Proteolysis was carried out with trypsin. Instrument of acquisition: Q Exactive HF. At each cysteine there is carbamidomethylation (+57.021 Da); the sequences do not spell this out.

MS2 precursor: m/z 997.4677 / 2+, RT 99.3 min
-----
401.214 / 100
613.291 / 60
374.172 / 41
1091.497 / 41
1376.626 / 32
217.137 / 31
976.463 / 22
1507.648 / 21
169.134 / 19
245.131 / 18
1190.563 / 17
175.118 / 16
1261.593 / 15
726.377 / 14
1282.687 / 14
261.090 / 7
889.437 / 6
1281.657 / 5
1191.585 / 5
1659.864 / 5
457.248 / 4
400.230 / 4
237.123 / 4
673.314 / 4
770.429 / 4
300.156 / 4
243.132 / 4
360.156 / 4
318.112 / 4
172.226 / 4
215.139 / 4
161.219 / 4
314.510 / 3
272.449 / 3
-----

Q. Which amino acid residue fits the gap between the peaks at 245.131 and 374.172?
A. Between the peaks lies a gap of 129.041, matching glutamate (E), for which the residue mass is 129.043.

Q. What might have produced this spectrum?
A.
1. IMELMDAVDSYIPDPQ[+0.9840]R (98%)

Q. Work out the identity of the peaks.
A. 175.118: y1+, 215.139: int EL-CO, 217.137: a2+, 243.132: int EL, 245.131: b2+, 261.090: int ME, 318.112: int MDA, 360.156: int LMD, 374.172: b3+, 401.214: y3+, 613.291: y5+, 726.377: y6+, 889.437: y7+, 976.463: y8+, 1091.497: y9+, 1190.563: y10+, 1261.593: y11+, 1376.626: y12+